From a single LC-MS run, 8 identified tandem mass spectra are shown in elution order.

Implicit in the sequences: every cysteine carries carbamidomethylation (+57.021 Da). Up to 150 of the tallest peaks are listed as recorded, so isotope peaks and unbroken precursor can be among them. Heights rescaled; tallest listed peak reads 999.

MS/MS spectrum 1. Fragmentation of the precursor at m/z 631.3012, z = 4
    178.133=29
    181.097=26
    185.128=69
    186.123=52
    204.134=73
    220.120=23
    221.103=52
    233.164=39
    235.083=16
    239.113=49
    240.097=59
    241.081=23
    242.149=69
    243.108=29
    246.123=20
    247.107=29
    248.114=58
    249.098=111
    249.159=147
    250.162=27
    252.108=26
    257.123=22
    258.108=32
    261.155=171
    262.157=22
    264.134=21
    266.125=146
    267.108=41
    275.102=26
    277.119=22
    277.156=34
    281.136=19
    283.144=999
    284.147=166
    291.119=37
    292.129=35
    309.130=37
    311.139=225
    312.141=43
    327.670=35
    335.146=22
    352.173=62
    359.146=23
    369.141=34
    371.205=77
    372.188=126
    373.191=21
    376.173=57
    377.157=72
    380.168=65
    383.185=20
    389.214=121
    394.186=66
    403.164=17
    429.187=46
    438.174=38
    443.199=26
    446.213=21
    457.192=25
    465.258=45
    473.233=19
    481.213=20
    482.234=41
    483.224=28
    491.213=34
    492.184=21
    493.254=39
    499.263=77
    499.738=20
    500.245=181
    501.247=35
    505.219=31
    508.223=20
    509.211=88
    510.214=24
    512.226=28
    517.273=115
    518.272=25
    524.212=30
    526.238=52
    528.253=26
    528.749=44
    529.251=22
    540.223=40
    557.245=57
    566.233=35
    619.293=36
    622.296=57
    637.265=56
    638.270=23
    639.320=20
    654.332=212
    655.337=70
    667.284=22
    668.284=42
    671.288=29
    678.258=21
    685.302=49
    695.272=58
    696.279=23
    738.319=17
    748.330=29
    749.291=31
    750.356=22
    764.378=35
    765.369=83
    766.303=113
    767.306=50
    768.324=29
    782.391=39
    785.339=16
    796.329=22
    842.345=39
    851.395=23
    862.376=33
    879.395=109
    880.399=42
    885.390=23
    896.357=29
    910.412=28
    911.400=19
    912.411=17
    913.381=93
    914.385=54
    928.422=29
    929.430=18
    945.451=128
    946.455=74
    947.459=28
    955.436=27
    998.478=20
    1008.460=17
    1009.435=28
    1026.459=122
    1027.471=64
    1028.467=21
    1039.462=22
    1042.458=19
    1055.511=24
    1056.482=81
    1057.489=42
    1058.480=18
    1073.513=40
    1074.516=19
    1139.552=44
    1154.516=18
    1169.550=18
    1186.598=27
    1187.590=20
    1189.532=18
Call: FYLAGNHEQEFLQYQHQQGGK 99%
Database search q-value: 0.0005 | Order not fixed by the main ion series: F1-Y2, L3-E10, G20-K21
Marked peaks:
  185.128 internal LA
  186.123 y2-18
  204.134 y2
  239.113 internal HE-28
  240.097 internal EQ-18
  242.149 internal LQ
  243.108 internal AGN
  249.098 internal HE-18
  249.159 internal YL-28
  250.162 internal YL-28 13C
  252.108 internal NH
  257.123 internal QQ
  258.108 internal EQ
  261.155 y3
  262.157 y3 13C
  264.134 internal QY-28
  266.125 internal QH
  267.108 internal HE
  277.119 internal EF
  277.156 internal YL
  283.144 a2
  284.147 a2 13C
  292.129 internal QY
  309.130 internal GNH
  311.139 b2
  312.141 b2 13C
  327.670 y6^2
  371.205 y4-18
  372.188 y4-17
  373.191 y4-17 13C
  380.168 internal AGNH
  383.185 y7-17^2
  389.214 y4
  394.186 internal QHQ
  429.187 internal YQH
  438.174 internal GNHE
  473.233 y8^2
  500.245 y5-17
  501.247 y5-17 13C
  509.211 internal NHEQ
  510.214 internal NHEQ 13C
  517.273 y5
  518.272 y5 13C
  524.212 internal HEQE
  528.749 y9-17^2
  529.251 y9-17^2 13C
  557.245 internal QYQH
  654.332 y6
  655.337 y6 13C
  765.369 y7-17
  782.391 y7
  851.395 y14-18^2
  928.422 y8-17
  929.430 y8-17 13C
  945.451 y8
  946.455 y8 13C
  947.459 y8 13C2
  1056.482 y9-17
  1057.489 y9-17 13C
  1058.480 b17-18^2
  1073.513 y9
  1074.516 y9 13C
  1186.598 y10
  1189.532 b10

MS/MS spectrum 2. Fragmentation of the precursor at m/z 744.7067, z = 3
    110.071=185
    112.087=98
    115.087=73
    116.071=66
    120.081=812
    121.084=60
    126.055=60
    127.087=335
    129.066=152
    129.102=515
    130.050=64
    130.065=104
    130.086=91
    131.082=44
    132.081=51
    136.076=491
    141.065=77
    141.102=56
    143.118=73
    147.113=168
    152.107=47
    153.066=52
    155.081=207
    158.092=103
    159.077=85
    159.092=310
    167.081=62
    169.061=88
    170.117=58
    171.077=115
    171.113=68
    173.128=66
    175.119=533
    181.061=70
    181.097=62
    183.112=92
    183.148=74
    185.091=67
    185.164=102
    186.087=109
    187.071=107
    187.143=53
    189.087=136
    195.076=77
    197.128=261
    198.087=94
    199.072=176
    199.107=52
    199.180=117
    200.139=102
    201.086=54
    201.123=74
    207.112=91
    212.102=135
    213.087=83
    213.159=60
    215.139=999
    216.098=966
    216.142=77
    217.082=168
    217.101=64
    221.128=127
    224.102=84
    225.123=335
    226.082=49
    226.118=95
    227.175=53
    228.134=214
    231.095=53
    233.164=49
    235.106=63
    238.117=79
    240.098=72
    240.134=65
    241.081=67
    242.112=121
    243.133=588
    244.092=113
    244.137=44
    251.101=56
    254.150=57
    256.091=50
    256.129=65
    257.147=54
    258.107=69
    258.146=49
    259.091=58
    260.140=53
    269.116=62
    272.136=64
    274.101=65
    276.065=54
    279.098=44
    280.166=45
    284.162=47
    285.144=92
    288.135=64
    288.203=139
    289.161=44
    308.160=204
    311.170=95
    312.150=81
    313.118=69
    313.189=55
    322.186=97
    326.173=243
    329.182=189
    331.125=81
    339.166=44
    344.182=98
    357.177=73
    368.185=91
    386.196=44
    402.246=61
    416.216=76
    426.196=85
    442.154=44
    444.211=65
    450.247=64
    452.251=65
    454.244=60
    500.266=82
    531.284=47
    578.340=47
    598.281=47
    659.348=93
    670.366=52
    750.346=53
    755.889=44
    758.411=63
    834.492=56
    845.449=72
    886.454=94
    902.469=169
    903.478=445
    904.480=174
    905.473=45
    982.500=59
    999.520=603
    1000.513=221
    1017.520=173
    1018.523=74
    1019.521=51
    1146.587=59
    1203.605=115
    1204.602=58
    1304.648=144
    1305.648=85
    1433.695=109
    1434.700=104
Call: IESEGGLIETWNPNNKQFR 99%
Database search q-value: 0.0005 | Order not fixed by the main ion series: I1-E2, S3-I8, P13-N15
Marked peaks:
  112.087 imm(R-17)
  120.081 imm(F)
  121.084 imm(F) 13C
  158.092 y1-17
  159.092 imm(W)
  175.119 y1
  215.139 a2
  216.142 a2 13C
  225.123 b2-18
  226.082 internal EGG-18
  228.134 internal GGL
  243.133 b2
  244.092 internal EGG
  244.137 b2 13C
  256.091 internal SEG-18
  274.101 internal SEG
  312.150 b3-18
  322.186 y2
  331.125 internal SEGG
  357.177 internal EGGL
  450.247 y3
  452.251 y7^2
  578.340 y4
  886.454 y7-17
  903.478 y7
  904.480 y7 13C
  1017.520 y8
  1018.523 y8 13C
  1019.521 y8 13C2
  1203.605 y9
  1204.602 y9 13C
  1304.648 y10
  1305.648 y10 13C
  1433.695 y11
  1434.700 y11 13C
Further peaks fit a co-eluting peptide: ELTFPGSVQEINR (2+, m/z 745.39): y2 289.161, b3 344.182, y3 402.246, y4 531.284, y5 659.348, y6 758.411, y7 845.449, y8 902.469, y9 999.520, y10 1146.587

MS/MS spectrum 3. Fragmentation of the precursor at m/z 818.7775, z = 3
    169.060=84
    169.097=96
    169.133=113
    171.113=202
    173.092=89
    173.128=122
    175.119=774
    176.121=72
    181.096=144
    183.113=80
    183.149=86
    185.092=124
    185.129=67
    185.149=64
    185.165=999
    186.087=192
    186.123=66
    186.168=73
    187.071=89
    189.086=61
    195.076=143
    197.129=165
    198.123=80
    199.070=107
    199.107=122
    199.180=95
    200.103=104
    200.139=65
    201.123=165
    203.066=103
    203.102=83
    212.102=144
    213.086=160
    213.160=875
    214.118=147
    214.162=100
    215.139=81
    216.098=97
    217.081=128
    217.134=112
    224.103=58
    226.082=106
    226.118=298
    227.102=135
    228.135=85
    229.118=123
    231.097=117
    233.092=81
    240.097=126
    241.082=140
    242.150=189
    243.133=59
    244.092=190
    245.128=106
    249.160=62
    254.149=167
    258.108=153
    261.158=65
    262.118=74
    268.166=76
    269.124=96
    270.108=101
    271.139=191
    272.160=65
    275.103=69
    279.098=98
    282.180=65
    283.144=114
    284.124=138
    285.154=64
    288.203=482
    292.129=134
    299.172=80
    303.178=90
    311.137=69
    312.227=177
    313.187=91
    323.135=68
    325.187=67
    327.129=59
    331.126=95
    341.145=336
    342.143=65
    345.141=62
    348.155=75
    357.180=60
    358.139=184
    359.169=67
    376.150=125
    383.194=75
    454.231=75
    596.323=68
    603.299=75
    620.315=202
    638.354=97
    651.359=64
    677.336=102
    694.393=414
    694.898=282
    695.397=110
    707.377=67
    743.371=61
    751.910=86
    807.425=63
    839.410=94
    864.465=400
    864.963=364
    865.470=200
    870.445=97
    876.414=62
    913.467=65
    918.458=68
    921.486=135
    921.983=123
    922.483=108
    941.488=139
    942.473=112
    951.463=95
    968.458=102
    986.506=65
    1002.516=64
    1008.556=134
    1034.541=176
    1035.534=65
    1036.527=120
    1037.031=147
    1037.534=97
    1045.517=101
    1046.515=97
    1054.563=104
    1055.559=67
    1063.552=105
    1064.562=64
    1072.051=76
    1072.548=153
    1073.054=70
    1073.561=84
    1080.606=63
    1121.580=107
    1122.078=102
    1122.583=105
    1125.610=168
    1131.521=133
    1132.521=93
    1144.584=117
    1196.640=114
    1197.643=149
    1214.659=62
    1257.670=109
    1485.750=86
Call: VIVATENPQDIIVQSARPYGQR 90%
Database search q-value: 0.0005 | Order not fixed by the main ion series: V1-I2, T5-E6, P8-Q9, I11-R17, P18-G20
Marked peaks:
  175.119 y1
  176.121 y1 13C
  185.165 a2
  186.168 a2 13C
  213.160 b2
  214.162 b2 13C
  254.149 internal VAT-18
  272.160 internal VAT
  303.178 y2
  312.227 b3
  323.135 internal ENP-18
  327.129 internal TEN-18
  341.145 internal ENP
  345.141 internal TEN
  357.180 internal QDI
  454.231 internal PQDI
  620.315 y5
  694.393 y12^2
  694.898 y12^2 13C
  695.397 y12^2 13C2
  751.910 y13^2
  807.425 b8-17
  864.465 y15^2
  864.963 y15^2 13C
  865.470 y15^2 13C2
  921.486 y16^2
  921.983 y16^2 13C
  922.483 y16^2 13C2
  1036.527 y18^2
  1037.031 y18^2 13C
  1037.534 y18^2 13C2
  1045.517 y9-17
  1046.515 y9-17 13C
  1072.051 y19^2
  1072.548 y19^2 13C
  1073.054 y19^2 13C2
  1073.561 y19^2 13C3
  1121.580 y20^2
  1122.078 y20^2 13C
  1122.583 y20^2 13C2
  1144.584 y10-17
  1257.670 y11-17

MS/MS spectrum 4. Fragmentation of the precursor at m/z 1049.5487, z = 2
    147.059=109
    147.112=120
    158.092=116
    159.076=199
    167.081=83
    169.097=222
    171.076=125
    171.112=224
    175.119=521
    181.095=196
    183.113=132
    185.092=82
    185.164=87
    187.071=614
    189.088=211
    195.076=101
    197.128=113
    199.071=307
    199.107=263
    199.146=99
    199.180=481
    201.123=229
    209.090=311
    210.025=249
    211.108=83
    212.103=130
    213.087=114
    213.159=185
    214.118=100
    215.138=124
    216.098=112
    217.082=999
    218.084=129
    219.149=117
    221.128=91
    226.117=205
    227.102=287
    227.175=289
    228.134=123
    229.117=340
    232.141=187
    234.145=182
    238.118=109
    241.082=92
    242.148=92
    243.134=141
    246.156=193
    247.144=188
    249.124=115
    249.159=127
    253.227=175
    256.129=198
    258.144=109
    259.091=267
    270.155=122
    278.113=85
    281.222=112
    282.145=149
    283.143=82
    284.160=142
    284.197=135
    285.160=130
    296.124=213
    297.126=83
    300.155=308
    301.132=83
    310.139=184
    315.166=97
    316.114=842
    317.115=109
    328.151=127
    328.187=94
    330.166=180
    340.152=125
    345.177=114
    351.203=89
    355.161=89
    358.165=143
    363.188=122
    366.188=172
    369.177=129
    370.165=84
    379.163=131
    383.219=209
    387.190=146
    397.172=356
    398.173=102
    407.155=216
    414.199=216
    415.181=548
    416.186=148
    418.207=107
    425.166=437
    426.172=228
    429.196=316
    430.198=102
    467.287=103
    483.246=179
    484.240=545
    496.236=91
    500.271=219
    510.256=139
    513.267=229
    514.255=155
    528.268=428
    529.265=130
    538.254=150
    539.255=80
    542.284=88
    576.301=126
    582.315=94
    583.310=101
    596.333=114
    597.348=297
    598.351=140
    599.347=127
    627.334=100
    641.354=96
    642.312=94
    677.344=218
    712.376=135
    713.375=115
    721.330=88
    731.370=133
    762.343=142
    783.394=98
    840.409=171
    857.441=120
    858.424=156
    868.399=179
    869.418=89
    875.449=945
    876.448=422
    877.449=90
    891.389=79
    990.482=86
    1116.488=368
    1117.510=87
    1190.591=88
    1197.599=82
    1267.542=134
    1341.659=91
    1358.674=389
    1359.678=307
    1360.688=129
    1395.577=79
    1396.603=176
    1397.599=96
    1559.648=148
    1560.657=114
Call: LIGEEVVPASLDPTTNVESK 90%
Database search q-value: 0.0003 | Order not fixed by the main ion series: P8-A9, S10-L11, P13-T14, N16-V17
Marked peaks:
  147.112 y1
  199.180 a2
  227.175 b2
  234.145 y2
  284.197 b3
  345.177 y3-18
  363.188 y3
  542.284 b5
  576.301 y5
  641.354 b6
  677.344 y6
  857.441 y8-18
  858.424 y8-17
  875.449 y8
  876.448 y8 13C
  877.449 y8 13C2
  990.482 y9
  1190.591 y11
  1341.659 y13-17
  1358.674 y13
  1359.678 y13 13C
  1360.688 y13 13C2

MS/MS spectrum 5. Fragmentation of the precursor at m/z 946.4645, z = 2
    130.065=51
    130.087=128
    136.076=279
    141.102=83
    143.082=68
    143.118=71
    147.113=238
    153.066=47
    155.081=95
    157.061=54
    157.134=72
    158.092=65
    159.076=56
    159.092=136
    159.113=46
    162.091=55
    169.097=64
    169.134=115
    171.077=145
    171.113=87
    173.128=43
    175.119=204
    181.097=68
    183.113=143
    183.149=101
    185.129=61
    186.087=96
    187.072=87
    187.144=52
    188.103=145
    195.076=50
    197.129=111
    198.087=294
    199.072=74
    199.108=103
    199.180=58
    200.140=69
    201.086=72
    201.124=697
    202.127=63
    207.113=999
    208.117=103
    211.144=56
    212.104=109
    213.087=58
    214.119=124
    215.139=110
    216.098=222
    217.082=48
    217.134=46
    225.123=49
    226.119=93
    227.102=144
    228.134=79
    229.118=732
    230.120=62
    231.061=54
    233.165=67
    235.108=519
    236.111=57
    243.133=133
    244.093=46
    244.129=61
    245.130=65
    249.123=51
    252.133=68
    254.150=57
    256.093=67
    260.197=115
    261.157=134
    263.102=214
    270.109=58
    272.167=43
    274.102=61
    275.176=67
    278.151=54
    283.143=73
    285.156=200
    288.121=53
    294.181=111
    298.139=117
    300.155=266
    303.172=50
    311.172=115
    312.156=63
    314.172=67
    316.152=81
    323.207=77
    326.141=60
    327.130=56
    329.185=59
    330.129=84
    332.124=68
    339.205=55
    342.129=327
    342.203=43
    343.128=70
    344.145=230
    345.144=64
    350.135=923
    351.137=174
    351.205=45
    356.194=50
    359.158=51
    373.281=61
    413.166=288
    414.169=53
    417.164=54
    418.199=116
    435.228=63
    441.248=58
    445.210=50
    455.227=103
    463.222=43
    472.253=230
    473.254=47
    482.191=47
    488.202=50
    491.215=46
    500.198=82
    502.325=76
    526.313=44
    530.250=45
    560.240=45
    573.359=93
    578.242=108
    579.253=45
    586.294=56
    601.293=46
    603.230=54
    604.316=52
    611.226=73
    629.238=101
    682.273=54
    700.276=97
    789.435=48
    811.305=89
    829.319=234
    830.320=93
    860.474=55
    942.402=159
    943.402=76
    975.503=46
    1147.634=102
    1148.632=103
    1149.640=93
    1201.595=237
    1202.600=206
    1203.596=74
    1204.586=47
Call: SFDIDLPEDASEAEIIK 99%
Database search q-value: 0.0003 | Order not fixed by the main ion series: S1-F2, P7-E8, S11-E12
Marked peaks:
  130.087 y1-17
  147.113 y1
  207.113 a2
  208.117 a2 13C
  235.108 b2
  236.111 b2 13C
  256.093 internal DAS-18
  260.197 y2
  270.109 internal ASE-18
  274.102 internal DAS
  288.121 internal ASE
  314.172 internal AEI
  330.129 internal EAE
  332.124 b3-18
  342.129 internal PED
  342.203 internal IDL
  344.145 internal DID
  350.135 b3
  351.137 b3 13C
  359.158 internal ASEA
  373.281 y3
  413.166 internal PEDA
  414.169 internal PEDA 13C
  417.164 internal SEAE
  435.228 a4
  445.210 b4-18
  463.222 b4
  491.215 internal FDID
  500.198 internal PEDAS
  502.325 y4
  560.240 b5-18
  573.359 y5
  578.242 b5
  629.238 internal PEDASE
  789.435 y7
  860.474 y8
  975.503 y9
  1201.595 y11
  1202.600 y11 13C
  1203.596 y11 13C2

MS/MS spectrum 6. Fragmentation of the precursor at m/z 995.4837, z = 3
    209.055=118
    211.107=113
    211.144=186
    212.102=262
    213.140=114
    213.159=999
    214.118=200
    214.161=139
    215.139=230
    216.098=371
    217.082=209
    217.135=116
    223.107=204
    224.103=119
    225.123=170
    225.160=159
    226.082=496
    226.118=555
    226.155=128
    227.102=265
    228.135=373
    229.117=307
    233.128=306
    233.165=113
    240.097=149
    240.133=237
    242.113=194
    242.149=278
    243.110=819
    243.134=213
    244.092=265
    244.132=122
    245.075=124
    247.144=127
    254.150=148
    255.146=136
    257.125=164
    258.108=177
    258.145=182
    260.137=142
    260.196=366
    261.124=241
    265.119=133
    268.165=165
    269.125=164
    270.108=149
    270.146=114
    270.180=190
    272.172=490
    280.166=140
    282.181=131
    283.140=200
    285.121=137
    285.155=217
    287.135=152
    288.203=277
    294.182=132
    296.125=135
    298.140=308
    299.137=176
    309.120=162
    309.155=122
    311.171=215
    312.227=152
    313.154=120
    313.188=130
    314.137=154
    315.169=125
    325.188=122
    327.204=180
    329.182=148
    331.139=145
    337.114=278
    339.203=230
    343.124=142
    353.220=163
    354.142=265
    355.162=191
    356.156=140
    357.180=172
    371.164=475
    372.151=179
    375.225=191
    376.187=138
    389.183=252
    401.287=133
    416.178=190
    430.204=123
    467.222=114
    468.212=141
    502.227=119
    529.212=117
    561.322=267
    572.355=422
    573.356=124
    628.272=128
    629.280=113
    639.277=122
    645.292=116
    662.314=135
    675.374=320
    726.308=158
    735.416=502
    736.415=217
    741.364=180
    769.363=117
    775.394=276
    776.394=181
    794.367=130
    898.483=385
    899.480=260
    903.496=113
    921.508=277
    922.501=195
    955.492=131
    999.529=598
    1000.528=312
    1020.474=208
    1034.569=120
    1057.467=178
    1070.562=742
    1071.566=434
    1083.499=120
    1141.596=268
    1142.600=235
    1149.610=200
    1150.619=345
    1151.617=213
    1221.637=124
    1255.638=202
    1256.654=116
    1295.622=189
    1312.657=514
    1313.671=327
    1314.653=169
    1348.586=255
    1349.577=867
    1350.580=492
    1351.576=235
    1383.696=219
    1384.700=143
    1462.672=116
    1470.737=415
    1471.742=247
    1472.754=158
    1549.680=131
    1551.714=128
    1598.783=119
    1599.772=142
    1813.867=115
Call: IVVSESGWPSEGGTGASAGNAATYYGNLIR 99%
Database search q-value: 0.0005 | Order not fixed by the main ion series: I1-V2, S4-P9, S10-E11, G12-T14, G15-A16, G26-N27, I29-R30
Marked peaks:
  213.159 b2
  214.161 b2 13C
  216.098 internal GGT
  226.082 internal EGG-18
  243.110 internal AGN
  244.092 internal EGG
  257.125 internal NAA
  285.155 internal GNL
  287.135 internal GTGA
  288.203 y2
  296.125 internal PSE-18
  312.227 b3
  314.137 internal PSE
  331.139 internal SGW
  401.287 y3
  572.355 y5
  573.356 y5 13C
  735.416 y6
  736.415 y6 13C
  898.483 y7
  899.480 y7 13C
  955.492 b9
  999.529 y8
  1000.528 y8 13C
  1070.562 y9
  1071.566 y9 13C
  1141.596 y10
  1142.600 y10 13C
  1255.638 y11
  1295.622 y12-17
  1312.657 y12
  1313.671 y12 13C
  1383.696 y13
  1384.700 y13 13C
  1470.737 y14
  1471.742 y14 13C
  1472.754 y14 13C2
  1598.783 y16
  1813.867 y19

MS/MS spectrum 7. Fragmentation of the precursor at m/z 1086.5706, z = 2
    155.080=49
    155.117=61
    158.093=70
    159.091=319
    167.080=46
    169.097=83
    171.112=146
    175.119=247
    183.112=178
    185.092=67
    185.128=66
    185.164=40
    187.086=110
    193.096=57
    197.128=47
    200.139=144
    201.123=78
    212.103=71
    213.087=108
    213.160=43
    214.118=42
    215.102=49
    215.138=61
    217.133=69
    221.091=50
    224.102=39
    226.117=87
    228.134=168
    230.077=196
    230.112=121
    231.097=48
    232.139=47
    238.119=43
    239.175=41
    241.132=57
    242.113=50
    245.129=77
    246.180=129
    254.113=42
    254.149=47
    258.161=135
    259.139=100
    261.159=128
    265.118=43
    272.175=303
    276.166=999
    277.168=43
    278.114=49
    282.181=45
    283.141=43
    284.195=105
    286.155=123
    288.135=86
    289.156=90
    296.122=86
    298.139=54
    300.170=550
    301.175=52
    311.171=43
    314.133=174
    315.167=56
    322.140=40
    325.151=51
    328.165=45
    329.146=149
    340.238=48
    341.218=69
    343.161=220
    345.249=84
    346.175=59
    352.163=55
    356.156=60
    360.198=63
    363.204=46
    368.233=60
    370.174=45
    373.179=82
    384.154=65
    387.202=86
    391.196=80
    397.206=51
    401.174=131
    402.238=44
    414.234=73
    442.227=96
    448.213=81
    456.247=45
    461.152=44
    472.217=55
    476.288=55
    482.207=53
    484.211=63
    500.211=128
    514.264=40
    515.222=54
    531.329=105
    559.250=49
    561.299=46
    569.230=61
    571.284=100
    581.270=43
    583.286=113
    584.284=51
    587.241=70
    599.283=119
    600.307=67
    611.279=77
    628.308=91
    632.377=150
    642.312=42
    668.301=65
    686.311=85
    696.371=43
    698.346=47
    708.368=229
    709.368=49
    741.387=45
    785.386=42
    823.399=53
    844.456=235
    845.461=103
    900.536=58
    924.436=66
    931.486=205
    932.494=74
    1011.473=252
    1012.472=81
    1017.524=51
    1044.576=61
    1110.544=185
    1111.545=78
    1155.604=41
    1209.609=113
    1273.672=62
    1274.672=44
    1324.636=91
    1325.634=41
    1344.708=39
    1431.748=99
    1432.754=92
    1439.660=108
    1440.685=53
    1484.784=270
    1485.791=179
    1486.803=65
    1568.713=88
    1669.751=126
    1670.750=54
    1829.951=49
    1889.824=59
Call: IWVDNISATQISPDTWVVK 99%
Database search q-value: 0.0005 | Order not fixed by the main ion series: I1-W2, V3-D4, T9-Q10, P13-D14, V18-K19
Marked peaks:
  159.091 imm(W)
  246.180 y2
  272.175 a2
  296.122 internal PDT-18
  300.170 b2
  301.175 b2 13C
  314.133 internal PDT
  315.167 internal NIS
  329.146 internal VDN
  343.161 internal DNI
  345.249 y3
  387.202 internal TWV
  414.234 internal ATQI
  442.227 internal VDNI
  500.211 internal PDTW
  514.264 b4
  515.222 internal WVDN
  531.329 y4
  599.283 internal PDTWV
  611.279 b5-17
  628.308 b5
  632.377 y5
  698.346 internal PDTWVV
  741.387 b6
  844.456 y7
  845.461 y7 13C
  931.486 y8
  932.494 y8 13C
  1044.576 y9
  1155.604 y10-17
  1273.672 y11
  1274.672 y11 13C
  1344.708 y12
  1431.748 y13
  1432.754 y13 13C
Further peaks fit a co-eluting peptide: GILGYTEDDVVSTDFIGDTR (2+, m/z 1087.01): b2 171.112, y1 175.119, y2 276.166, b3 284.195, b4 341.218, y3 391.196, y4 448.213, y5 561.299, y6 708.368, y7 823.399, y8 924.436, y9 1011.473, y10 1110.544, y11 1209.609, y12 1324.636, y13 1439.660, y14 1568.713, y15 1669.751

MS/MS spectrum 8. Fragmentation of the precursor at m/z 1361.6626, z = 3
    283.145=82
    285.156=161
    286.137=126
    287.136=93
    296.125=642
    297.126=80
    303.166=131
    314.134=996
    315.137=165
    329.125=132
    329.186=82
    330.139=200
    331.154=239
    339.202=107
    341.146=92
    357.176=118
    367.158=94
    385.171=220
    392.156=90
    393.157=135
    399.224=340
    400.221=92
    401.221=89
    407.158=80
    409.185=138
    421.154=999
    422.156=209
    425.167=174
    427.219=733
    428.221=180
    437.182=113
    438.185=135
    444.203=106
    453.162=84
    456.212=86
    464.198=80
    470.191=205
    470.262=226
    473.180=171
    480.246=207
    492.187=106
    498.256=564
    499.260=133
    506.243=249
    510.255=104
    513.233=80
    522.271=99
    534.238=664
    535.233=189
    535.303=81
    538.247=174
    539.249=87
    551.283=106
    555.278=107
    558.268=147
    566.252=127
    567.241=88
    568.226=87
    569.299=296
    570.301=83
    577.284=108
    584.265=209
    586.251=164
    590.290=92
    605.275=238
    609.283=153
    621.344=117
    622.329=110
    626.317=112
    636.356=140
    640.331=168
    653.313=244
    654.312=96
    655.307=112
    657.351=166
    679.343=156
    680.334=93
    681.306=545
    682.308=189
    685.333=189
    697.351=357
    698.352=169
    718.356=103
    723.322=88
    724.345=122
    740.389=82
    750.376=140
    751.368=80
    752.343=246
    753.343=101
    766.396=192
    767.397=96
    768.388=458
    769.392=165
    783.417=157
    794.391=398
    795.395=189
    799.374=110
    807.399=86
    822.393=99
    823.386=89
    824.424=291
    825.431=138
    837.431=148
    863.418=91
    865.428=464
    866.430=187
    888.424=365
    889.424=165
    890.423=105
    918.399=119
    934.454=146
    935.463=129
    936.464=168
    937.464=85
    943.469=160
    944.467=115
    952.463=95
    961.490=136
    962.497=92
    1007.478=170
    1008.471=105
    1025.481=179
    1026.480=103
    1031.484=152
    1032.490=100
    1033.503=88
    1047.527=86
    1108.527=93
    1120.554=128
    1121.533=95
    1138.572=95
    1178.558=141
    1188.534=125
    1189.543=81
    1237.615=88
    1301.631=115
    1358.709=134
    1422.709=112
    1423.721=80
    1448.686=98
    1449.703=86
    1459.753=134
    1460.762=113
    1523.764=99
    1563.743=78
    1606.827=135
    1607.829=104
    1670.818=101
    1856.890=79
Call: AAQPSEIAPCYLFLASLQDSSYFTGQVLHPNGGM[+15.9949]IVNA 90%
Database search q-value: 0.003 | Order not fixed by the main ion series: A1-E6, L14-Y22, G25-V27, L28-H29, P30-I35, V36-A38
Marked peaks:
  285.156 y3-18
  286.137 y3-17
  287.136 internal TGQ
  296.125 internal PSE-18
  297.126 internal PSE-18 13C
  303.166 y3
  314.134 internal PSE
  315.137 internal PSE 13C
  329.125 internal APC
  357.176 internal LQD
  399.224 y4-17
  400.221 internal ASLQ
  421.154 internal PCY
  422.156 internal PCY 13C
  427.219 internal PSEI
  428.221 internal PSEI 13C
  437.182 internal CYL
  453.162 internal DSSY
  473.180 internal PNGGM[+15.9949]
  492.187 internal APCY
  498.256 internal PSEIA
  499.260 internal PSEIA 13C
  534.238 internal PCYL
  566.252 b6-18
  567.241 b6-17
  584.265 b6
  679.343 b7-18
  680.334 b7-17
  681.306 internal PCYLF
  682.308 internal PCYLF 13C
  697.351 b7
  698.352 b7 13C
  740.389 a8
  750.376 b8-18
  751.368 b8-17
  768.388 b8
  769.392 b8 13C
  794.391 internal PCYLFL
  795.395 internal PCYLFL 13C
  824.424 y9-64
  825.431 y9-64 13C
  865.428 b9
  866.430 b9 13C
  888.424 y9
  889.424 y9 13C
  890.423 y9 13C2
  952.463 y18-17^2
  961.490 y10-64
  962.497 y10-64 13C
  1025.481 b10
  1026.480 b10 13C
  1121.533 y11-17
  1138.572 y11
  1188.534 b11
  1189.543 b11 13C
  1301.631 b12
  1358.709 y14-64
  1422.709 y14
  1423.721 y14 13C
  1448.686 b13
  1523.764 y15
  1606.827 y16-64
  1607.829 y16-64 13C
  1670.818 y16

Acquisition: Digestion protease: trypsin. Fragmentation technique: HCD.